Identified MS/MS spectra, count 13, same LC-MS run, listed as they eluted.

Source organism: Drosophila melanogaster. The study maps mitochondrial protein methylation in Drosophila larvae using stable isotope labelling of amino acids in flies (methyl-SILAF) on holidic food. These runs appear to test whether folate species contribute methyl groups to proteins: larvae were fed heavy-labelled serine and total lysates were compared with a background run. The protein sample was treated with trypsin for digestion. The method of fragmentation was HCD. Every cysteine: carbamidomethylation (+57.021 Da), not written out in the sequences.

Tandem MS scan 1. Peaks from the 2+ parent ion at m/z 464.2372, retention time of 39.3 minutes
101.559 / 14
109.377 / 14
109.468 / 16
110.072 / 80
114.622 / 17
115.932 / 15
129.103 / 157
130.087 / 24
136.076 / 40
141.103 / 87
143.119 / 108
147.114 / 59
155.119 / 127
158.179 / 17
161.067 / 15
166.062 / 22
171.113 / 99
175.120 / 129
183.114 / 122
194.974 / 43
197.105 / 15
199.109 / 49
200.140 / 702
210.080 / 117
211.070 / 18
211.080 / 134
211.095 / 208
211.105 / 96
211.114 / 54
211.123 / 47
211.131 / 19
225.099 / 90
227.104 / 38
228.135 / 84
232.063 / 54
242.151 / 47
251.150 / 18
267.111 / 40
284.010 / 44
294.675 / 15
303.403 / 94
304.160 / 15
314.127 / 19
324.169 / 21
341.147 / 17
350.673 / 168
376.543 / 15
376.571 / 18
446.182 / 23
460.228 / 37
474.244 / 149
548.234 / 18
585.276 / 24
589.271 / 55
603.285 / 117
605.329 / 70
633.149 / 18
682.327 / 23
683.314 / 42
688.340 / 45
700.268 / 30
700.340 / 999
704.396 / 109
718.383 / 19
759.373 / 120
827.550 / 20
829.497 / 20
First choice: NIPENNAR, probability 98%
Assigned peaks: y1 = 175.120; y4 = 474.244; y5 = 603.285; y6 = 700.340; y6²⁺ = 350.673; b2 = 228.135; y5-H2O = 585.276; y6-NH3 = 683.314; a2 = 200.140; internal PE-CO = 199.109; internal PE = 227.104; internal PEN = 341.147

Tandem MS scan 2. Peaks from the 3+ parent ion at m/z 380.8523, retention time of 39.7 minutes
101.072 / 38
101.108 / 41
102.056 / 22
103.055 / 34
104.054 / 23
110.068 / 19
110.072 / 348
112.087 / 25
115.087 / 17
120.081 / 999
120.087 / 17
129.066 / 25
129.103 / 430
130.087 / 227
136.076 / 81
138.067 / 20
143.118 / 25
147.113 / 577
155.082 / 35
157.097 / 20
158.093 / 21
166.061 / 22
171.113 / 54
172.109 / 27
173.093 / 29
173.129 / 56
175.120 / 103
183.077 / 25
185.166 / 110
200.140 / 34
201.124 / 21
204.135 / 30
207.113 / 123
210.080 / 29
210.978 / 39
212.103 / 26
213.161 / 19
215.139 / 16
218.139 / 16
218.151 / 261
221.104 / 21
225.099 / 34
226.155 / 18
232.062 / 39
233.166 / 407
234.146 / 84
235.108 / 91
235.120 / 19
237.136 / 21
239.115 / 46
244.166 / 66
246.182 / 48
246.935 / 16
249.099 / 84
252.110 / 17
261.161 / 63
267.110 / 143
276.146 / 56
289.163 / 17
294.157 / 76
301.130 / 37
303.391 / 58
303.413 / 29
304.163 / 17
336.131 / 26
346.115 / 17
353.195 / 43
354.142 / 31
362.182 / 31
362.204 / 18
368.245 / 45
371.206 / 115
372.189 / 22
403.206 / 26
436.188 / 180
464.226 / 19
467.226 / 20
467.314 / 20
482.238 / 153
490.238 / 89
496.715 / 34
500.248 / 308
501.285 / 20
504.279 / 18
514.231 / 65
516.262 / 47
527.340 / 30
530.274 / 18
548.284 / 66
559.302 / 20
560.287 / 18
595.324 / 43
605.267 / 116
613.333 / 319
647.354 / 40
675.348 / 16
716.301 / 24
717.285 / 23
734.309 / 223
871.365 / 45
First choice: LGVHEDSNNR, probability 99%
Assigned peaks: y1 = 175.120; y2 = 289.163; y3 = 403.206; y4 = 490.238; y5 = 605.267; y6 = 734.309; y7 = 871.365; y7²⁺ = 436.188; y9²⁺ = 514.231; b2 = 171.113; y1-NH3 = 158.093; y6-H2O = 716.301; y6-NH3 = 717.285; a2 = 143.118; Imm-E = 102.056; Imm-H = 110.072; Imm-R-NH3 = 112.087

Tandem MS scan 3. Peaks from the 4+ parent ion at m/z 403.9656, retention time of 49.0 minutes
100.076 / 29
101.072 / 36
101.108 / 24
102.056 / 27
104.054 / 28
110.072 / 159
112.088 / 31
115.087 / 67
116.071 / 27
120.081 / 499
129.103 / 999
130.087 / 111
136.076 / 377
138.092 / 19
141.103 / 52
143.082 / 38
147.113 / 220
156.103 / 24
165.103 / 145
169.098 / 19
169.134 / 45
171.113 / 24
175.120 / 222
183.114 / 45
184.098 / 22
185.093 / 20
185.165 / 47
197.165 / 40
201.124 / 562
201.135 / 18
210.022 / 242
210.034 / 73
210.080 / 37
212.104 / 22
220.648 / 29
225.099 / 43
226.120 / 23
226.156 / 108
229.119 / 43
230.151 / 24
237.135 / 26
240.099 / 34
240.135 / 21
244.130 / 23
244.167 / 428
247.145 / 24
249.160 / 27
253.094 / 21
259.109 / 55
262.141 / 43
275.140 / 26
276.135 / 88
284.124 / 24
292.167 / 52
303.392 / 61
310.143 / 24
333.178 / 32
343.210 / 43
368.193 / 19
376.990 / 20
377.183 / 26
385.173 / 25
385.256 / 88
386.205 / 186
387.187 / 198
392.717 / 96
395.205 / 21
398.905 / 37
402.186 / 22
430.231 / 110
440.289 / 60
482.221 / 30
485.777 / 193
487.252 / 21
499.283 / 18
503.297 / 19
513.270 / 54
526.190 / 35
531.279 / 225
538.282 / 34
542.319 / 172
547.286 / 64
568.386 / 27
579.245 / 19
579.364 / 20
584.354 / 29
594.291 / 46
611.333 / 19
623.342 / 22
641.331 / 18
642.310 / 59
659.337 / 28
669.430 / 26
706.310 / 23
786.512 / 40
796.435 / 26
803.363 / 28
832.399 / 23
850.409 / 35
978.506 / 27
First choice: DLYKGDDHTKPVPK, probability 99%
Assigned peaks: y1 = 147.113; y2 = 244.167; y4 = 440.289; y4²⁺ = 220.648; y5 = 568.386; y6 = 669.430; y10²⁺ = 547.286; y11²⁺ = 611.333; b2 = 229.119; y1-H2O = 129.103; y1-NH3 = 130.087; y2-H2O = 226.156; y10-H2O²⁺ = 538.282; a2 = 201.124; Imm-K = 101.108; Imm-H = 110.072; Imm-Y = 136.076

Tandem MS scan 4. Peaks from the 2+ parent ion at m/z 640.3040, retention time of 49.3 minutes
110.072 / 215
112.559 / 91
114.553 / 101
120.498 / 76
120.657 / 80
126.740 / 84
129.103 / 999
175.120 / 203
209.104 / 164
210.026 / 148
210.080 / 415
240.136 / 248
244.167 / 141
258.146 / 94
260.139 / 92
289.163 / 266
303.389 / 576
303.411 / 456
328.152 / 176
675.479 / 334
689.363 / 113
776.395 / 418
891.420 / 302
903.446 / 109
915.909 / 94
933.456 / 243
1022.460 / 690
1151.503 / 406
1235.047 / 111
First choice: KEMDSASIENR, probability 99%
Assigned peaks: y1 = 175.120; y2 = 289.163; y6 = 689.363; y7 = 776.395; y8 = 891.420; y9 = 1022.460; y10 = 1151.503; b2 = 258.146; b2-H2O = 240.136

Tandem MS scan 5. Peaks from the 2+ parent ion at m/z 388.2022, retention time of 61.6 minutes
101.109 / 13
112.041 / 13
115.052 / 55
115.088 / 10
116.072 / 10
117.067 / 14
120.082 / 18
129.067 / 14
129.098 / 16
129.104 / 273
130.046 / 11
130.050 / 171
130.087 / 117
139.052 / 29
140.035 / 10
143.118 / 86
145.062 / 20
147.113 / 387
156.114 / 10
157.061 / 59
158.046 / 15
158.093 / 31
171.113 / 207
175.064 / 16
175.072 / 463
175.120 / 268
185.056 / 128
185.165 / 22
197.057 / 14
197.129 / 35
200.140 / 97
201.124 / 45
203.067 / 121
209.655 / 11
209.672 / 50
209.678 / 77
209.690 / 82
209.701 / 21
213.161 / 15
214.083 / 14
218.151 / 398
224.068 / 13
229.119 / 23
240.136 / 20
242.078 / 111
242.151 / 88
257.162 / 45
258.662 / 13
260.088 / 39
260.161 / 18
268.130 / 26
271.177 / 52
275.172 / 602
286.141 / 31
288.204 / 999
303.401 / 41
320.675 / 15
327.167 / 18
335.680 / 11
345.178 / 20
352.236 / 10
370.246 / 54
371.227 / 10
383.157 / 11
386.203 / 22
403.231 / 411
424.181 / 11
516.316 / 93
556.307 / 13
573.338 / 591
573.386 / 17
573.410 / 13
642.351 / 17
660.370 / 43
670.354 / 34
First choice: DSGIDIR, probability 99%
Assigned peaks: y1 = 175.120; y2 = 288.204; y3 = 403.231; y4 = 516.316; y4²⁺ = 258.662; y5 = 573.338; y6 = 660.370; b2 = 203.067; b3 = 260.088; y1-NH3 = 158.093; y2-NH3 = 271.177; y3-NH3 = 386.203; y5-NH3 = 556.307; b2-H2O = 185.056; b3-H2O = 242.078; a2 = 175.072; internal SG-CO = 117.067; internal GI-CO = 143.118; internal SG = 145.062; internal GI = 171.113; internal ID-CO = 201.124; internal ID = 229.119; internal GID = 286.141

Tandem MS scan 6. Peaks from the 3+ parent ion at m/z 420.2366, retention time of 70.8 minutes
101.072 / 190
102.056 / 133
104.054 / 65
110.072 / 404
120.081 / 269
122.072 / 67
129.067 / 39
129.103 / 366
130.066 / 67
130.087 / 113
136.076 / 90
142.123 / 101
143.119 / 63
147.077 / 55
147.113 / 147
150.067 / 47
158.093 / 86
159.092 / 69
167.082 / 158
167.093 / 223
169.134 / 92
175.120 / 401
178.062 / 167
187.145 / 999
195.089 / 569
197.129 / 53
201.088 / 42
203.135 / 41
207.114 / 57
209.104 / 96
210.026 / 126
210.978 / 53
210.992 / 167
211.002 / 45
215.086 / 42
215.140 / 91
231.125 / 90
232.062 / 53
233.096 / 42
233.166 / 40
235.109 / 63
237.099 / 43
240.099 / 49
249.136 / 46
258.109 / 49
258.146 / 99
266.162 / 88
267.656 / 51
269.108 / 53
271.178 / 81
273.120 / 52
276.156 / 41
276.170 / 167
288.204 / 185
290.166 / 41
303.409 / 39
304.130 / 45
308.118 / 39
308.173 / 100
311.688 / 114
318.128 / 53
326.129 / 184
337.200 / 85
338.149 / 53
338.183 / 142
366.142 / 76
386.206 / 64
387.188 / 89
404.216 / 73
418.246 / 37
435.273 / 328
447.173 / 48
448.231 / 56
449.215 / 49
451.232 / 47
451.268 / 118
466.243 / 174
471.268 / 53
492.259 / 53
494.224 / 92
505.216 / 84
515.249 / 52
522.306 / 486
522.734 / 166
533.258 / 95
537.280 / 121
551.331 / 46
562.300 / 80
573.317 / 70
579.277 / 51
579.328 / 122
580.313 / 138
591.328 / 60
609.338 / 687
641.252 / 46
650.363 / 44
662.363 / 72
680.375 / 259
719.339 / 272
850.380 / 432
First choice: KHAEIASSFIR, probability 99%
Assigned peaks: y1 = 175.120; y2 = 288.204; y3 = 435.273; y4 = 522.306; y5 = 609.338; y6 = 680.375; y8³⁺ = 308.173; b2 = 266.162; b3 = 337.200; b4 = 466.243; b5 = 579.328; b5²⁺ = 290.166; b6 = 650.363; y1-NH3 = 158.093; y2-NH3 = 271.178; y3-NH3 = 418.246; y5-H2O = 591.328; y6-H2O = 662.363; b2-NH3 = 249.136; b4-H2O = 448.231; b4-NH3 = 449.215; b5-NH3 = 562.300; a5 = 551.331; internal HAE = 338.149; internal HAEI = 451.232; Imm-E = 102.056; Imm-H = 110.072; Imm-F = 120.081

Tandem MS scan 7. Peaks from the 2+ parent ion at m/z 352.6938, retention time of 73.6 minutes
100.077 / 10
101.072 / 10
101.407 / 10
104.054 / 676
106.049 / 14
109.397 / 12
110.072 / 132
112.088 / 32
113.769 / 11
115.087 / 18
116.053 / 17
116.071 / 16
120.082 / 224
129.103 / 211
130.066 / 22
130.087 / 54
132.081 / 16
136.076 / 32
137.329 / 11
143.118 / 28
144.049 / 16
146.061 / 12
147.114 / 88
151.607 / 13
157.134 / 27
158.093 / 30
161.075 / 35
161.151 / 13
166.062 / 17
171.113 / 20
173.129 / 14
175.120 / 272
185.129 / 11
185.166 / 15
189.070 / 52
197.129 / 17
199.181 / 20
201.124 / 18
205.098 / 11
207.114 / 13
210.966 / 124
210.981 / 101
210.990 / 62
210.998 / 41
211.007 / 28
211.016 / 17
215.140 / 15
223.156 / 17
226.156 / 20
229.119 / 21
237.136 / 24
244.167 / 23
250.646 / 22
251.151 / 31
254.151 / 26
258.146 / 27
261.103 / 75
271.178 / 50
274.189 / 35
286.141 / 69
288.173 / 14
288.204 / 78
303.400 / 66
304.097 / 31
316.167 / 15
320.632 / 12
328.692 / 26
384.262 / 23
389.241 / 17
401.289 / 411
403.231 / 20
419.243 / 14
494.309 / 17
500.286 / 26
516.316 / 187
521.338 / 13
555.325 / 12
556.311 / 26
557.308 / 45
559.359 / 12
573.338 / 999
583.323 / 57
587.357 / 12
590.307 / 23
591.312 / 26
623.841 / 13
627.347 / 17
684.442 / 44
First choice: MGIGQAK, probability 90%
Assigned peaks: y1 = 147.114; y4 = 403.231; y5 = 516.316; y6 = 573.338; b2 = 189.070; y1-H2O = 129.103; y1-NH3 = 130.087; y2-NH3 = 201.124; y6-NH3 = 556.311; a2 = 161.075; internal GI-CO = 143.118; internal GI = 171.113; Imm-Q = 101.072; Imm-M = 104.054

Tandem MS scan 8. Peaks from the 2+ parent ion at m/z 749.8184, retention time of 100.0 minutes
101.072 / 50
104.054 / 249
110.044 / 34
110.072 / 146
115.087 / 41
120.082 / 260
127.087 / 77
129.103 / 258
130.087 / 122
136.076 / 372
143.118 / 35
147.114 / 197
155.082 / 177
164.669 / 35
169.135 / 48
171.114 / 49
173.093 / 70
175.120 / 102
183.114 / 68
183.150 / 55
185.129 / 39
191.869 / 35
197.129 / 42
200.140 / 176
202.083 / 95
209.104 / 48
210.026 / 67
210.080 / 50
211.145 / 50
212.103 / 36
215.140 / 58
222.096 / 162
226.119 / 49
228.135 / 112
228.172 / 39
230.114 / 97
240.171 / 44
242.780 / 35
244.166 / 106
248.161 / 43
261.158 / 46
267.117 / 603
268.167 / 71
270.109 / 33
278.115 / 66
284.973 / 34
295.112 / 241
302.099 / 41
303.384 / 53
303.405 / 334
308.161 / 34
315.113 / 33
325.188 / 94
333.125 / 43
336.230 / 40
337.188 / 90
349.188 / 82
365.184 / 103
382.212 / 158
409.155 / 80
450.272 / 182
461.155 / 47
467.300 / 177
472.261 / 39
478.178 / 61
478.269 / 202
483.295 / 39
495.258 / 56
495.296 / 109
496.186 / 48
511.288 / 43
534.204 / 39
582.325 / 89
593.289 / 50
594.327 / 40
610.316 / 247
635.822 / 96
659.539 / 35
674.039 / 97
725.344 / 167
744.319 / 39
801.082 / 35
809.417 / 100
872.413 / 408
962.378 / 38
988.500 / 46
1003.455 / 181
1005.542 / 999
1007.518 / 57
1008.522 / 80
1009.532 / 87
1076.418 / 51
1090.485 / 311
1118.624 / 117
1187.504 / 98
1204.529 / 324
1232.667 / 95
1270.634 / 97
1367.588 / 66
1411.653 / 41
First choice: MYNSMFDCFRK, probability 99%
Assigned peaks: y1 = 147.114; y4 = 610.316; y5 = 725.344; y6 = 872.413; y7 = 1003.455; y8 = 1090.485; y9 = 1204.529; y10 = 1367.588; b2 = 295.112; b3 = 409.155; b4 = 496.186; y1-H2O = 129.103; y1-NH3 = 130.087; y4-NH3 = 593.289; y9-NH3 = 1187.504; b4-H2O = 478.178; a2 = 267.117; internal NSM-H2O = 315.113; internal NSM = 333.125; Imm-M = 104.054; Imm-F = 120.082; Imm-Y = 136.076
Probable second peptide in the scan: GPLNIPVSQVAYNK (2+), giving b2 = 155.082; y2 = 261.158; b3 = 268.167; b4 = 382.212; y4 = 495.258; b5 = 495.296; y5 = 594.327; y7 = 809.417; y9 = 1005.542; y10 = 1118.624; y11 = 1232.667

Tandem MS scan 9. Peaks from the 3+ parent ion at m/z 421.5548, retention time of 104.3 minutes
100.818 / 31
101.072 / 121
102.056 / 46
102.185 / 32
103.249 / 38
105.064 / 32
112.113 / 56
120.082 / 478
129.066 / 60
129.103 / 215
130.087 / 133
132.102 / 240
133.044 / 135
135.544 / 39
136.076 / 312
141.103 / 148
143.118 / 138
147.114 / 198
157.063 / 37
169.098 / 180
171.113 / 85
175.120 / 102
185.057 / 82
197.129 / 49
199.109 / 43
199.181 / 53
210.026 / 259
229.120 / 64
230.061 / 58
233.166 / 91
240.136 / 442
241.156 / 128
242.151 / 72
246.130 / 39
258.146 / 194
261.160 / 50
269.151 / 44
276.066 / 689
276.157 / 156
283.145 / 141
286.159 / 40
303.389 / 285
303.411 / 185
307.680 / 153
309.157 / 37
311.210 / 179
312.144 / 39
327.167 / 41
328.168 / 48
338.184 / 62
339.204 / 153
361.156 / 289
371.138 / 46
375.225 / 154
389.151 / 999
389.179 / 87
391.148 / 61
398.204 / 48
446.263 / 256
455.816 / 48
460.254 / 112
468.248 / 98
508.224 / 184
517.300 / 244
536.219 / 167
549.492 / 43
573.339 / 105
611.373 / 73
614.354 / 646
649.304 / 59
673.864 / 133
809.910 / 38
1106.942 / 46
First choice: CDIFIPAAVEK, probability 99%
Assigned peaks: y1 = 147.114; y2 = 276.157; y3 = 375.225; y4 = 446.263; y5 = 517.300; y6 = 614.354; y6²⁺ = 307.680; b2 = 276.066; b3 = 389.151; b4 = 536.219; b5 = 649.304; y1-H2O = 129.103; y1-NH3 = 130.087; y2-H2O = 258.146; b3-H2O = 371.138; a1 = 133.044; a3 = 361.156; a4 = 508.224; internal PA-CO = 141.103; internal AV-CO = 143.118; internal PA = 169.098; internal AV = 171.113; internal DI = 229.120; internal IF-CO = 233.166; internal PAA = 240.136; internal AAV = 242.151; internal IF = 261.160; internal PAAV = 339.204; internal PAAVE = 468.248; Imm-E = 102.056; Imm-F = 120.082

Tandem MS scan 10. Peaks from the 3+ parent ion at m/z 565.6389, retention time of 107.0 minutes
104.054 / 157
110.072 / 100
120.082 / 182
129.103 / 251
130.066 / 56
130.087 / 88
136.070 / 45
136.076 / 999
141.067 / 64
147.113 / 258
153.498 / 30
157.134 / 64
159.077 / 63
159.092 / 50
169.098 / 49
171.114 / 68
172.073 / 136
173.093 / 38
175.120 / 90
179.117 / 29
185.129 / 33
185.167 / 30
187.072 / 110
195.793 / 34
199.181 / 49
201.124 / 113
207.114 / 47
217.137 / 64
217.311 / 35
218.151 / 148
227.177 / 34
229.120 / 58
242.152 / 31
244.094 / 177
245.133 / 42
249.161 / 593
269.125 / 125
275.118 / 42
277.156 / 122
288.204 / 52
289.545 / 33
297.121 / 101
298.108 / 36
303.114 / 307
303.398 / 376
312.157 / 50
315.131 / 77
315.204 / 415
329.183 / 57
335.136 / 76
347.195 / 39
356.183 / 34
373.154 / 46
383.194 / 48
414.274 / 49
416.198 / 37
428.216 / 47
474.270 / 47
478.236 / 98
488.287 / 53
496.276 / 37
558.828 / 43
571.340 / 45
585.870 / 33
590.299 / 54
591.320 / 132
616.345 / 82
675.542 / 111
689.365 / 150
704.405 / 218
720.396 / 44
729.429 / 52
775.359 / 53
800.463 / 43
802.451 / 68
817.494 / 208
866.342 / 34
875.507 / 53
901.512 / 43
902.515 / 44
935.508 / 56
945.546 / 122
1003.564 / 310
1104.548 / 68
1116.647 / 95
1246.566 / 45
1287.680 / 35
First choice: LYNGMIGAADKFVPAK, probability 99%
Assigned peaks: y1 = 147.113; y2 = 218.151; y3 = 315.204; y4 = 414.274; y8 = 875.507; y10 = 1003.564; y11 = 1116.647; y11²⁺ = 558.828; b2 = 277.156; y1-H2O = 129.103; y1-NH3 = 130.087; y2-NH3 = 201.124; y13-NH3 = 1287.680; a2 = 249.161; internal PA = 169.098; internal IG = 171.114; internal NG = 172.073; internal MI-CO = 217.137; internal IGA = 242.152; internal MI = 245.133; internal NGM = 303.114; internal YNG = 335.136; internal NGMI = 416.198; Imm-M = 104.054; Imm-F = 120.082; Imm-Y = 136.076
Probable second peptide in the scan: ADGALLLMEAK (2+), giving b2 = 187.072; b3 = 244.094; b4 = 315.131; y3 = 347.195; b5 = 428.216; y4 = 478.236; y5 = 591.320; y6 = 704.405; y7 = 817.494; y9 = 945.546

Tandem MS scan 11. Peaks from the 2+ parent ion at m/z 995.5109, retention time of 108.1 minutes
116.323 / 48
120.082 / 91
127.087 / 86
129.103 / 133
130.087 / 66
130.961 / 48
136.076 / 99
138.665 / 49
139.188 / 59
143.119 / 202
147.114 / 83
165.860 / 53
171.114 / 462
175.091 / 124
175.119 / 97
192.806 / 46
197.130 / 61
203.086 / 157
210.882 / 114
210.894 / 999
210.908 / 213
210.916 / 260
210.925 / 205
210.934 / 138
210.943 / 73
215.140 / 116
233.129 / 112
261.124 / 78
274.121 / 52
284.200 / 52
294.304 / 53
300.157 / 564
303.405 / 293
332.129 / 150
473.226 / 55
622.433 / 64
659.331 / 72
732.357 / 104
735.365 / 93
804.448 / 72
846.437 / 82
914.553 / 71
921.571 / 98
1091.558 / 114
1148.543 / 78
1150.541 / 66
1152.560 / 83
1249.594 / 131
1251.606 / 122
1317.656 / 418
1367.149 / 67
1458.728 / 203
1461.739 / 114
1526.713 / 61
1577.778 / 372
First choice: AVEIPYPEGETSDVVSAVK, probability 90%
Assigned peaks: y1 = 147.114; y8 = 804.448; y11 = 1091.558; y13 = 1317.656; y13²⁺ = 659.331; y15 = 1577.778; b2 = 171.114; b3 = 300.157; y1-H2O = 129.103; y1-NH3 = 130.087; y14-NH3²⁺ = 732.357; a2 = 143.119; Imm-Y = 136.076

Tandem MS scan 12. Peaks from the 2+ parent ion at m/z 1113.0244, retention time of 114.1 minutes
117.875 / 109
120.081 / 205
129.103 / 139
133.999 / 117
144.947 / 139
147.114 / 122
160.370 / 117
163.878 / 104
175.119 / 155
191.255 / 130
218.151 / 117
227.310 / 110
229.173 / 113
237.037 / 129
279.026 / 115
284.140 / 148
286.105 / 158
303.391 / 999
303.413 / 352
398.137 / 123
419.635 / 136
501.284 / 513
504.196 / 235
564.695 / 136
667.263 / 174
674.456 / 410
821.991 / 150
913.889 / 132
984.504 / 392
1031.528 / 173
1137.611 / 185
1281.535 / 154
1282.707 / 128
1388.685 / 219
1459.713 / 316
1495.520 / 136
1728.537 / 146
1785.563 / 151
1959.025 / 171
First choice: DTSAEYVAYGHSMVVNPWAK, probability 90%
Assigned peaks: y1 = 147.114; y2 = 218.151; y4 = 501.284; y9 = 1031.528; y12 = 1388.685; y13 = 1459.713; b5 = 504.196; b6 = 667.263; b12 = 1281.535; y1-H2O = 129.103; b3-H2O = 286.105

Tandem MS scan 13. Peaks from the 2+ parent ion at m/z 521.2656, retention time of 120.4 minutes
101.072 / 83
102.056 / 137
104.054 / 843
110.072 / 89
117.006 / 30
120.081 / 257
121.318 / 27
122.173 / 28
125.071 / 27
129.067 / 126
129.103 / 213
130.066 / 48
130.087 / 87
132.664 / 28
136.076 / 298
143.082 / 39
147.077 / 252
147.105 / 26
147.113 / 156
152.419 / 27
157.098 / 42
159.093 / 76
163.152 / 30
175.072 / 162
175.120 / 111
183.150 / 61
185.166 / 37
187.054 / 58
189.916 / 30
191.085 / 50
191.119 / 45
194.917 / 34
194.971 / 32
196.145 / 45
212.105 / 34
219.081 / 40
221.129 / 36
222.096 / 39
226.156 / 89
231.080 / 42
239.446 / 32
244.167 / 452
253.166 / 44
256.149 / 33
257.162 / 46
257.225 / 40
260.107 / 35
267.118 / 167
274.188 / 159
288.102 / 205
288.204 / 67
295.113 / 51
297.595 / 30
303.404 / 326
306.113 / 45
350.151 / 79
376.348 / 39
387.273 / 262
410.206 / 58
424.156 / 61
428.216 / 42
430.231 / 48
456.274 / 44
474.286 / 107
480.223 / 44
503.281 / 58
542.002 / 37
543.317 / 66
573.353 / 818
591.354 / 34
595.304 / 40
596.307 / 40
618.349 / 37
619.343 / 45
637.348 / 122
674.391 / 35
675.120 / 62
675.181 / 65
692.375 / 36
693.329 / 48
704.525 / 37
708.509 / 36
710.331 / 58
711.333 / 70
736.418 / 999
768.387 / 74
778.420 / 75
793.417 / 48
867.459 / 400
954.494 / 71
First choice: SSMYWLRV, probability 99%
Assigned peaks: y2 = 274.188; y3 = 387.273; y4 = 573.353; y5 = 736.418; y6 = 867.459; y7 = 954.494; b2 = 175.072; b3 = 306.113; y2-NH3 = 257.162; b3-H2O = 288.102; a2 = 147.077; internal SM-CO = 191.085; internal SM = 219.081; internal MY-CO = 267.118; internal MY = 295.113; internal YW = 350.151; internal WLR = 456.274; internal YWLR = 619.343; Imm-M = 104.054; Imm-Y = 136.076; Imm-W = 159.093